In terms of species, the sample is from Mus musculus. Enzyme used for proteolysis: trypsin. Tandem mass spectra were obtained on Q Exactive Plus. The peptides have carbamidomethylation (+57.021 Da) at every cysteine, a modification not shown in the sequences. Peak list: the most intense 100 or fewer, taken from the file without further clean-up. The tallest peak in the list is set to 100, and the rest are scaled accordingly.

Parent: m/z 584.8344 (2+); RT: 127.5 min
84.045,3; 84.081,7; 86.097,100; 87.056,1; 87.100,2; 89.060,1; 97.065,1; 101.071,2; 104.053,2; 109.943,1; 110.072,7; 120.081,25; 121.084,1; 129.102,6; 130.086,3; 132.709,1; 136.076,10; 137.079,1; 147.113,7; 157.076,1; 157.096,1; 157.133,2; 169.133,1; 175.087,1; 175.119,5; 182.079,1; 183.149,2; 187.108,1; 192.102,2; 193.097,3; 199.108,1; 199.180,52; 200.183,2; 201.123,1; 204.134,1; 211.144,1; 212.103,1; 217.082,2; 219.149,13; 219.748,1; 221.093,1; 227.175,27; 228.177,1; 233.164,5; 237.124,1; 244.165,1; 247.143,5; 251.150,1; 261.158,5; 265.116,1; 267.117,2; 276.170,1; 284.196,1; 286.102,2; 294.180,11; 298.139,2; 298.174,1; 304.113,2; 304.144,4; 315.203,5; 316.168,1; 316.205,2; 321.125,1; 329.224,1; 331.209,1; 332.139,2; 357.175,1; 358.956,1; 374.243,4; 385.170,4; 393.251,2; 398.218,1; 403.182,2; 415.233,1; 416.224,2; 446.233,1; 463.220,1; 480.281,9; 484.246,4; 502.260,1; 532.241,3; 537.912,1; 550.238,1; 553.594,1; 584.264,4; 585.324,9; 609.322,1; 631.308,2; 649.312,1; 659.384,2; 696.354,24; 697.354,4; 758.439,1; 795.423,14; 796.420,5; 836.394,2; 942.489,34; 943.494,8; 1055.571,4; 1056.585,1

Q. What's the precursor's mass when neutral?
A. First m/z − 1.00728, then × 2: 1167.654 Da.

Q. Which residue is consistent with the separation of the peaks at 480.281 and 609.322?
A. Between the peaks lies a gap of 129.041, matching glutamate (E), for which the residue mass is 129.043.

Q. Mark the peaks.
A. 84.045 imm E-18, 84.081 imm K-17, 86.097 imm L/I, 87.100 imm L/I M+1, 120.081 imm F, 121.084 imm F M+1, 129.102 y1-18, 130.086 y1-17, 147.113 y1, 187.108 int VS, 199.180 a2, 200.183 a2 M+1, 217.082 int SE, 219.149 int FV-28, 227.175 b2, 228.177 b2 M+1, 233.164 int LF-28, 247.143 int FV, 261.158 int LF, 276.170 y2-18, 286.102 int SES-18, 294.180 y2, 304.113 int SES, 374.243 b3, 393.251 y3, 398.218 y7^2, 403.182 int VSES, 463.220 int FVSE, 480.281 y4, 609.322 y5, 696.354 y6, 697.354 y6 M+1, 795.423 y7, 796.420 y7 M+1, 942.489 y8, 943.494 y8 M+1, 1055.571 y9

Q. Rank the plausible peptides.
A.
#1 ILFVSESVFK [confident]

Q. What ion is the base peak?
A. The peak at m/z 86.097 is imm L/I: the immonium ion of leucine or isoleucine.

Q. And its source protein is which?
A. Basic helix-loop-helix ARNT-like protein 1 (Bmal1, Q9WTL8), residues 176 to 185; number of other genes with the same peptide: 2.

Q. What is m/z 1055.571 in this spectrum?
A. For m/z 1055.571, the assignment is y9: the last 9 residues (LFVSESVFK), charge 1+.

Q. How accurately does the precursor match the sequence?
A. A theoretical m/z of 584.8343 puts the error at +0.2 ppm.